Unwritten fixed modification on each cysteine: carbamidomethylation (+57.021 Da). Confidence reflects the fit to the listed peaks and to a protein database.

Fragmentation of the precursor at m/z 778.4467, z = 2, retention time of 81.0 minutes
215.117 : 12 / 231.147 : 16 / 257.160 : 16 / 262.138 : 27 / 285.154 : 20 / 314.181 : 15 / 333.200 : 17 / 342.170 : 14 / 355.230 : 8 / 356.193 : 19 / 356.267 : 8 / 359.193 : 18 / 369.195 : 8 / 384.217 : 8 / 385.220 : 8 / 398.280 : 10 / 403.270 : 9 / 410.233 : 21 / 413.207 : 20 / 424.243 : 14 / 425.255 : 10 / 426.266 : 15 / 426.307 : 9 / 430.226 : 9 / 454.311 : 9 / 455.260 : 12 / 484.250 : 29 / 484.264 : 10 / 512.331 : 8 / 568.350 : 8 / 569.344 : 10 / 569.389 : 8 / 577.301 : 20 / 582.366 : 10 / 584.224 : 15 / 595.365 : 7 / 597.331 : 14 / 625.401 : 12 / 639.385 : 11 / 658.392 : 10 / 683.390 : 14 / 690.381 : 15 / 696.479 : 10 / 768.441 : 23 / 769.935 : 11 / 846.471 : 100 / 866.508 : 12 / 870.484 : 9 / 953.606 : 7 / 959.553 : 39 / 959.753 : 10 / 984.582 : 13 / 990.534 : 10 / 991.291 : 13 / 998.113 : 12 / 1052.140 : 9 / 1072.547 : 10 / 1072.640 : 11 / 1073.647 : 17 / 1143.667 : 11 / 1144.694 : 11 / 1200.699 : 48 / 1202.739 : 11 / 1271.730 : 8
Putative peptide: AAAAAGALLGVLFAPDK
Posterior probability: 99%
Runners-up: -
Modifications: none | Elemental formula: C72H118N18O20 | Precursor error: +1.2 ppm | Share of listed intensity explained: 50% | Order not shown by the fragments: G10-V11, D16-K17
Marked peaks: 846.47 y8+, 1200.70 y12+, 959.55 y9+, 484.25 b7+, 262.14 y2+, 577.30 y5+, 285.15 b4+, 413.21 b6+, 356.19 b5+, 359.19 y3+, 257.16 a4+, 690.38 y6+, 597.33 b8+, 342.17 y3-NH3+, 866.51 b11+, 1072.64 y10+, 769.94 prec-NH3++, 1143.67 y11+, 430.23 y4+, 385.22 a6+, 1271.73 y13+, 355.23 internal-GALL

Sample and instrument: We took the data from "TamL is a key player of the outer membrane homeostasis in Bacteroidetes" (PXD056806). In terms of species, the sample is from Flavobacterium johnsoniae. Digest: trypsin. Spectrometer: timsTOF Pro.